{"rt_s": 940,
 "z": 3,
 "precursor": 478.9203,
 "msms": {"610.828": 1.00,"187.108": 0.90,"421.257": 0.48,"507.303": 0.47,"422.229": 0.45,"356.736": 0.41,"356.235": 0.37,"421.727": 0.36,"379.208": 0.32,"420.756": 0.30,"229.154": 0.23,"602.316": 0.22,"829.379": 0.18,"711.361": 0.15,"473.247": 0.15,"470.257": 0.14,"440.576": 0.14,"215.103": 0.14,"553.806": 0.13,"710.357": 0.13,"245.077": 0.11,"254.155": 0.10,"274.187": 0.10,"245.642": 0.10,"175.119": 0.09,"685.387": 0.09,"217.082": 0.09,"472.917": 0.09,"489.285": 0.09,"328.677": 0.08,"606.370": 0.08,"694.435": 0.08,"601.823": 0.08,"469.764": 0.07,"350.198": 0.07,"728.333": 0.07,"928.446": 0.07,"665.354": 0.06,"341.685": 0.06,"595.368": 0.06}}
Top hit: DVNERNTVKGFR
Match probability: 0.99
Formula: C60H99N21O20 | Mass error: +1.1 ppm | Share of listed intensity explained: 53% | Bond coverage: 9 of 11 | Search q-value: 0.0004 | Taxon: Homo sapiens | Residues whose order the peaks leave open: R5-N6, G10-F11
Explained peaks: 175.119 -> y1; 379.208 -> y3; 507.303 -> y4; 254.155 -> y4^2+; 606.370 -> y5; 489.285 -> y8^2+; 553.806 -> y9^2+; 610.828 -> y10^2+; 440.576 -> y11^3+; 215.103 -> b2; 728.333 -> b6; 829.379 -> b7; 928.446 -> b8; 245.642 -> y4-NH3^2+; 601.823 -> y10-H2O^2+; 602.316 -> y10-NH3^2+; 187.108 -> a2; 472.917 -> precursor-H2O^3+; 473.247 -> precursor-NH3^3+

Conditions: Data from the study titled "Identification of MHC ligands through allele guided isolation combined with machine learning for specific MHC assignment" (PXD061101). Organism of origin: Homo sapiens. Prep note: protease digestion skipped. Which instrument and fragmentation? Q Exactive and HCD.